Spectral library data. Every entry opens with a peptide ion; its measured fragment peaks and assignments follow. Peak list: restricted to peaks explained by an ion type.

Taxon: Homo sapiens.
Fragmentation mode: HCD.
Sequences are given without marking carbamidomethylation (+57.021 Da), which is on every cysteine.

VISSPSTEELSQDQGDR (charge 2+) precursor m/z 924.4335
157.10 = 54 <SP-CO internal> / 167.08 = 55 <SP-H2O internal> / 175.12 = 335 <y1> / 185.09 = 180 <SP internal> / 185.16 = 999 <a2> /
213.16 = 546 <b2> / 282.18 = 97 <b3-H2O> / 300.19 = 83 <b3> / 347.17 = 103 <y3> / 369.21 = 72 <b4-H2O> /
475.22 = 333 <y4> / 590.25 = 196 <y5> / 718.30 = 77 <y6> / 731.32 = 77 <y13++> / 805.34 = 642 <y7> /
918.42 = 237 <y8> / 1029.46 = 90 <y9-H2O> / 1047.46 = 278 <y9> / 1176.49 = 202 <y10> / 1277.55 = 273 <y11> /
1364.59 = 96 <y12> / 1461.65 = 501 <y13> / 1635.69 = 95 <y15>
Confidence: firm

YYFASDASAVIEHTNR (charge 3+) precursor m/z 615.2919
110.07 = 95 <immonium H> / 120.08 = 266 <immonium F> / 136.08 = 999 <immonium Y> / 159.08 = 33 <AS internal> / 175.12 = 73 <y1> /
191.12 = 108 <FA-CO internal> / 203.07 = 20 <SD internal> / 219.11 = 90 <FA internal> / 256.09 = 21 <ASD-H2O internal> / 274.10 = 81 <ASD internal> /
283.14 = 63 <YF-CO internal> / 299.14 = 557 <a2> / 311.14 = 36 <YF internal> / 327.13 = 185 <b2> / 345.14 = 36 <ASDA internal> /
390.21 = 48 <y3> / 421.17 = 18 <FASD internal> / 513.76 = 18 <y9++> / 527.27 = 141 <y4> / 549.29 = 18 <y10++> /
650.32 = 38 <y12++> / 656.31 = 164 <y5> / 685.84 = 17 <y13++> / 686.34 = 17 <y13++ isotope> / 759.37 = 17 <y14++> /
769.39 = 247 <y6> / 868.47 = 165 <y7> / 939.50 = 128 <y8> / 1026.54 = 156 <y9> / 1097.57 = 59 <y10> /
1212.59 = 51 <y11> / 1299.62 = 72 <y12>
Confidence: firm